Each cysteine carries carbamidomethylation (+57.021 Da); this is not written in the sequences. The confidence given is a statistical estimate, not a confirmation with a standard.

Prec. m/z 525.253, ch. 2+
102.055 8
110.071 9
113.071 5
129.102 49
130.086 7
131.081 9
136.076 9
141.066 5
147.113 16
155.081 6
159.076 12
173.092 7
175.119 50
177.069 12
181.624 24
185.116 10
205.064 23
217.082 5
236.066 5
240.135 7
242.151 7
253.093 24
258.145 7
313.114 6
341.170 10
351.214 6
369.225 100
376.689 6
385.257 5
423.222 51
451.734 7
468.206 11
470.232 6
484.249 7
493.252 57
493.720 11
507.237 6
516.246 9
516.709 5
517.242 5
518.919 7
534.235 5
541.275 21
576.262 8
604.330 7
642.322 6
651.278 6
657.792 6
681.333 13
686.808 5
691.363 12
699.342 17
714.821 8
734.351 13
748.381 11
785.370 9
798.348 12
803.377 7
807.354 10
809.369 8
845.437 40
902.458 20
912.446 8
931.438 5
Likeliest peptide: M(ox)GPGSSELQK (prob. 99%)
Formula: C42H72N12O17S
Bonds covered: 6 of 9
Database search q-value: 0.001
Order not fixed by the main ion series: S6-Q9
Fragment annotation:
102.055 8 (imm. E)
110.071 9 (n/a)
113.071 5 (n/a)
129.102 49 (y1-H2O)
130.086 7 (y1-NH3)
131.081 9 (n/a)
136.076 9 (n/a)
141.066 5 (b2-CH4SO)
147.113 16 (y1)
155.081 6 (n/a)
159.076 12 (n/a)
173.092 7 (n/a)
175.119 50 (n/a)
177.069 12 (a2)
181.624 24 (n/a)
185.116 10 (n/a)
205.064 23 (b2)
217.082 5 (n/a)
236.066 5 (n/a)
240.135 7 (n/a)
242.151 7 (n/a)
253.093 24 (n/a)
258.145 7 (y2-NH3)
313.114 6 (n/a)
341.170 10 (n/a)
351.214 6 (n/a)
369.225 100 (n/a)
376.689 6 (n/a)
385.257 5 (n/a)
423.222 51 (y8++)
451.734 7 (y9++)
468.206 11 (n/a)
470.232 6 (n/a)
484.249 7 (n/a)
493.252 57 (precursor-CH4SO++)
493.720 11 (n/a)
507.237 6 (n/a)
516.246 9 (precursor-H2O++)
516.709 5 (n/a)
517.242 5 (n/a)
518.919 7 (n/a)
534.235 5 (n/a)
541.275 21 (n/a)
576.262 8 (n/a)
604.330 7 (y5)
642.322 6 (n/a)
651.278 6 (n/a)
657.792 6 (n/a)
681.333 13 (n/a)
686.808 5 (n/a)
691.363 12 (y6)
699.342 17 (n/a)
714.821 8 (n/a)
734.351 13 (n/a)
748.381 11 (y7)
785.370 9 (n/a)
798.348 12 (n/a)
803.377 7 (n/a)
807.354 10 (n/a)
809.369 8 (n/a)
845.437 40 (y8)
902.458 20 (y9)
912.446 8 (n/a)
931.438 5 (n/a)

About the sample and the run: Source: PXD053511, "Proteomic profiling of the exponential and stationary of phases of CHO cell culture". The sample was sourced from Cricetulus griseus. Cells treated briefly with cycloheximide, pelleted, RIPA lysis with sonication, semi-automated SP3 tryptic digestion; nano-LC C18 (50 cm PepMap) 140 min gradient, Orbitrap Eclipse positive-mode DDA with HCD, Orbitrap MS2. The sample: strain: CHO-K1GS (non-antibody producing); material: cell pellet; medium: CD FortiCHO with 4 mM L-glutamine; treatment: cycloheximide before harvest; dose: 100 µg/ml for 5 min; time: 96 h (exponential phase). Proteolysis was carried out with trypsin. Acquisition: HCD on Orbitrap Eclipse.